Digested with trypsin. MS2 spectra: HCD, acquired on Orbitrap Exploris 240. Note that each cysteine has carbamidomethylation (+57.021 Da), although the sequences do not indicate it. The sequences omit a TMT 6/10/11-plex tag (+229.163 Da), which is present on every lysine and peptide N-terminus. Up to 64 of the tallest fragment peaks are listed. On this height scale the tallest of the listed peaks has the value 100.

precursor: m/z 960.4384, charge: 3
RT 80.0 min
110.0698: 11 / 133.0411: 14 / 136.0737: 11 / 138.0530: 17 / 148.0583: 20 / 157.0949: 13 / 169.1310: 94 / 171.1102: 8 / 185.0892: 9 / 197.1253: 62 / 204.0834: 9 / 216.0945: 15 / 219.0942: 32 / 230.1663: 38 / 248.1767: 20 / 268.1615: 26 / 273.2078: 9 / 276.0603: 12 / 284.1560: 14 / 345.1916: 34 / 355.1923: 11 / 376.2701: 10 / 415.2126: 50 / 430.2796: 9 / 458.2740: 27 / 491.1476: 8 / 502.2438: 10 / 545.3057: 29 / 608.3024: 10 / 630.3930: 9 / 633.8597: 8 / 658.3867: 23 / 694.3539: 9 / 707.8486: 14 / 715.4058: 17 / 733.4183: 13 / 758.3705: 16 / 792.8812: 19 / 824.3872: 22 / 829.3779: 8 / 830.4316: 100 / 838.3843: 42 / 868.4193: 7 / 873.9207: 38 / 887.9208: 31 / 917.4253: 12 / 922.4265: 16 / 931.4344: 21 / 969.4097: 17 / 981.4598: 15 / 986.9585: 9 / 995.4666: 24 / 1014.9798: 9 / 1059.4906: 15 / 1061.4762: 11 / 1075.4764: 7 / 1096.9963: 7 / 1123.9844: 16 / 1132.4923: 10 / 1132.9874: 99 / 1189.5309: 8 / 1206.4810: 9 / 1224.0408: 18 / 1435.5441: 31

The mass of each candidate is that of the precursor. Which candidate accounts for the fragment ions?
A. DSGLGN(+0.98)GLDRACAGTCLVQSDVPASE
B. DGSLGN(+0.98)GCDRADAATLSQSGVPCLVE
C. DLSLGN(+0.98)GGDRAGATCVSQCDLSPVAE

Select C (DLSLGN(+0.98)GGDRAGATCVSQCDLSPVAE).

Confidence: 0.99
Labelled peaks:
y1 +E	148.0583
y2 +A	219.0942
y4 +PV	415.2126
y5 +S	502.2438
b1 +D	345.1916
b2 +L	458.2740
b3 +S	545.3057
b4 +L	658.3867
b5 +G	715.4058
b6 +N(+0.98)	830.4316
b9 +GGD	1059.4906
b10²⁺ +R	608.3024
b13²⁺ +AGA	707.8486
b14²⁺ +T	758.3705
b15²⁺ +C	838.3843
b16²⁺ +V	887.9208
b17²⁺ +S	931.4344
b18²⁺ +Q	995.4666
b19²⁺ +C	1075.4764
b20²⁺ +D	1132.9874
b21²⁺ +L	1189.5309
b15-H2O²⁺	829.3779
b17-H2O²⁺	922.4265
b18-NH3²⁺	986.9585
b20-H2O²⁺	1123.9844
b22-H2O²⁺	1224.0408
a2	430.2796
a4	630.3930
internal-SP-CO	157.0949
internal-PV-CO	169.1310
internal-LG	171.1102
internal-SP	185.0892
internal-PV	197.1253
internal-SQ	216.0945
internal-PVA	268.1615
internal-CD	276.0603
internal-SPV	284.1560
internal-SPVA	355.1923
internal-SQCD	491.1476
imm(C(cam))	133.0411
tag ion	230.1663